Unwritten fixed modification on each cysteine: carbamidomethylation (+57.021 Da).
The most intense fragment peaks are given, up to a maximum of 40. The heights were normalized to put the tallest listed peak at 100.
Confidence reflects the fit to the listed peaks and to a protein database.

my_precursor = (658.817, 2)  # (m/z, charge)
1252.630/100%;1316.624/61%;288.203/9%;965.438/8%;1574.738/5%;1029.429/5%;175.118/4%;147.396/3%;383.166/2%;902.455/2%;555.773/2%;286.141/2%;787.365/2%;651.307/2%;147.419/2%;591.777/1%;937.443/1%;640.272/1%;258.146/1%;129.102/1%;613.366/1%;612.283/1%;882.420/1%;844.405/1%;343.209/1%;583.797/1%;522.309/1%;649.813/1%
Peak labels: precursor+ (1316.624); y2+ (288.203); b8+ (1029.429); y1+ (175.118); b3+ (383.166); b5+ (640.272); y5-CH4SO+ (613.366); precursor-H2O++ (649.813)
Plausible peptides:
  [Gln->pyro-Glu]-QRDQEM[Oxidation]LELR	90%
Mods: cyclisation to pyroglutamate on the N-terminus and oxidation on M6; Molecular formula: C53H89N17O20S; Theoretical neutral mass: 1315.6190 Da; Backbone bonds with an ion: 4 of 9; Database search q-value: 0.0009; Measured neutral mass: 1315.619 Da; Residues the ladder does not order: Q1-D3, Q4-E5, M6-E8

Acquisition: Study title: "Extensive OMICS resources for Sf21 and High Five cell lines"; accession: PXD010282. Species in the dataset: Spodoptera frugiperda and Trichoplusia ni. Experimental condition: strain: High Five; material: cells; extract: tryptic peptides, high pH reversed-phase prefractionated; method: MaxQuant Andromeda peak list, HCD FTMS. The digest was prepared with trypsin. Charge deconvolution was applied to those fragments whose charge was readable.